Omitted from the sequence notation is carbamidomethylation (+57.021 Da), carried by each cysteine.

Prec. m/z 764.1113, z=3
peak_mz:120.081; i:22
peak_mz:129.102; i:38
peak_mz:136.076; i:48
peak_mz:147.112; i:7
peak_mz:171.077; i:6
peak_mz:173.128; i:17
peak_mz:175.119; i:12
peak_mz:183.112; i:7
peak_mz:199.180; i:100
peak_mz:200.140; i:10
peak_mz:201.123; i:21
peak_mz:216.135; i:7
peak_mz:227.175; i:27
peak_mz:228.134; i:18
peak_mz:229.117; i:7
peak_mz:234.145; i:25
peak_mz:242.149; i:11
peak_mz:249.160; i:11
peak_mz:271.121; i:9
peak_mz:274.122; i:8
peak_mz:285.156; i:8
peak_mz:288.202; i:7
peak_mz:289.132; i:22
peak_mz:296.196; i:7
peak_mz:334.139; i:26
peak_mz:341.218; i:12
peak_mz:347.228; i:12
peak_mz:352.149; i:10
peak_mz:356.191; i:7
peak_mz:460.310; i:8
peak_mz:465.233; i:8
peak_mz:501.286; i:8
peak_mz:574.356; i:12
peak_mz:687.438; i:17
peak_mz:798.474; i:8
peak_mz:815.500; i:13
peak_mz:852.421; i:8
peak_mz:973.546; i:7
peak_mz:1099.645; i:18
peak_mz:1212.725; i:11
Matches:
1) LLSTYICKVLGNLQLNLLSK | 0.99
Chemical formula: C104H180N26O29S; Intensity explained: 86%; Cleavages seen: 10 of 19; Source protein: Exocyst complex component 7 (EXOC7, Q9UPT5); Residues: 544-563; Protein's organism: Homo sapiens; Order not fixed by the main ion series: S3-V9, G11-L13
Peak identities:
peak_mz:120.081; i:22; label:n/a
peak_mz:129.102; i:38; label:y1-H2O
peak_mz:136.076; i:48; label:immonium Y
peak_mz:147.112; i:7; label:y1
peak_mz:171.077; i:6; label:n/a
peak_mz:173.128; i:17; label:int LS-CO
peak_mz:175.119; i:12; label:n/a
peak_mz:183.112; i:7; label:int LS-H2O
peak_mz:199.180; i:100; label:a2
peak_mz:200.140; i:10; label:int NL-CO
peak_mz:201.123; i:21; label:int LS
peak_mz:216.135; i:7; label:y2-H2O
peak_mz:227.175; i:27; label:b2
peak_mz:228.134; i:18; label:int NL
peak_mz:229.117; i:7; label:n/a
peak_mz:234.145; i:25; label:y2
peak_mz:242.149; i:11; label:int LQ
peak_mz:249.160; i:11; label:n/a
peak_mz:271.121; i:9; label:n/a
peak_mz:274.122; i:8; label:int IC
peak_mz:285.156; i:8; label:int LGN
peak_mz:288.202; i:7; label:n/a
peak_mz:289.132; i:22; label:int CK
peak_mz:296.196; i:7; label:b3-H2O
peak_mz:334.139; i:26; label:int STY-H2O
peak_mz:341.218; i:12; label:int LNL
peak_mz:347.228; i:12; label:y3
peak_mz:352.149; i:10; label:int STY
peak_mz:356.191; i:7; label:int NLQ
peak_mz:460.310; i:8; label:y4
peak_mz:465.233; i:8; label:int LSTY
peak_mz:501.286; i:8; label:int ICKV
peak_mz:574.356; i:12; label:y5
peak_mz:687.438; i:17; label:y6
peak_mz:798.474; i:8; label:y7-NH3
peak_mz:815.500; i:13; label:y7
peak_mz:852.421; i:8; label:n/a
peak_mz:973.546; i:7; label:n/a
peak_mz:1099.645; i:18; label:y10
peak_mz:1212.725; i:11; label:y11

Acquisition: Organism of origin: Homo sapiens. Recorded for this sample: material: fibroblast cells; treatment: interleukin 1-beta; extract: nuclear protein fraction; method: data-dependent LC-MS/MS, Q Exactive, label-free. The peptides result from digestion with trypsin. Peptides were fragmented with HCD.